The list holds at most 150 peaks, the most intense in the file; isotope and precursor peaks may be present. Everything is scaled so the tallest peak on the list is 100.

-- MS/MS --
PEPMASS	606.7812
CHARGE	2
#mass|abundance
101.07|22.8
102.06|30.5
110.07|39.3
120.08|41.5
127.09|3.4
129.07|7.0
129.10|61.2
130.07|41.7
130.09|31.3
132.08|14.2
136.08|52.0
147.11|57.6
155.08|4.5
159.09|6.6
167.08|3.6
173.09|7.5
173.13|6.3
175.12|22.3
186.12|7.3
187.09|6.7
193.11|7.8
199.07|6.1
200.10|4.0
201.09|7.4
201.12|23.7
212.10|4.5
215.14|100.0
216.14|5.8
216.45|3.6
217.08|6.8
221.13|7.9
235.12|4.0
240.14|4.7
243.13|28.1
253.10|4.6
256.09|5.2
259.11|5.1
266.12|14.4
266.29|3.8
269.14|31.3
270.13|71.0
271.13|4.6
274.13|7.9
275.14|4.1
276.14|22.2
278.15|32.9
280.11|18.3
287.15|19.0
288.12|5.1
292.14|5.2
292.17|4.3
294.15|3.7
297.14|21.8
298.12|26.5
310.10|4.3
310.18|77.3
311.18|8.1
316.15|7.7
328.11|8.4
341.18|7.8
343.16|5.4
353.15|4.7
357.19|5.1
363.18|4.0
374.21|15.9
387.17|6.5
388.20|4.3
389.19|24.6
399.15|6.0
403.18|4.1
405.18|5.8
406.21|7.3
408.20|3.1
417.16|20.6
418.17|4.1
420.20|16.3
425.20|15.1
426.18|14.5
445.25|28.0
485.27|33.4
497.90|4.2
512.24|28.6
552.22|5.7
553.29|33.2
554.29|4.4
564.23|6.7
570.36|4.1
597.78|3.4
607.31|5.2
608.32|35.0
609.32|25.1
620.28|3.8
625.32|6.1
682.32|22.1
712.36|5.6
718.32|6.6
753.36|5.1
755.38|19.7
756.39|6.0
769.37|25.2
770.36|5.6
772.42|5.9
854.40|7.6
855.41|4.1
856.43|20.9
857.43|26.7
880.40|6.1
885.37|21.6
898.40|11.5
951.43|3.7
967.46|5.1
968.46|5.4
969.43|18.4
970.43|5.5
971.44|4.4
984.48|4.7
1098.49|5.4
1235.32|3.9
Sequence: QWEGSISDYK, 99%
PTMs: none
Theoretical neutral mass: 1211.5459 Da
Error: +1.6 ppm
Intensity explained: 32%
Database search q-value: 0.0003
Protein: ATP-binding cassette sub-family F member 2 (NCU08920, Q1K670)
Taxon: Neurospora crassa
Explained peaks: 310.18: y2, 129.10: y1-H2O, 147.11: y1, 136.08: immonium Y, 130.09: y1-NH3, 102.06: immonium E, 512.24: y4, 298.12: b2-NH3, 769.37: y7, 101.07: a1, 297.14: b2-H2O, 885.37: b8-H2O, 287.15: a2, 425.20: y3, 426.18: b3-H2O, 311.18: y2 isotope, 316.15: internal ISD, 159.09: immonium W, 625.32: y5, 880.40: y8-H2O, 712.36: y6, 770.36: b7-H2O, 403.18: internal SISD, 597.78: precursor-H2O++

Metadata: The sample material stems from Neurospora crassa. Conditions of this sample: strain: FGSC 2489; genotype: wild type; medium: Vogel's salts, pre-grown on 2% sucrose; treatment: D-xylose; dose: 2 mM; time: 2 minute. The protease used was trypsin. Spectra were acquired on Q Exactive.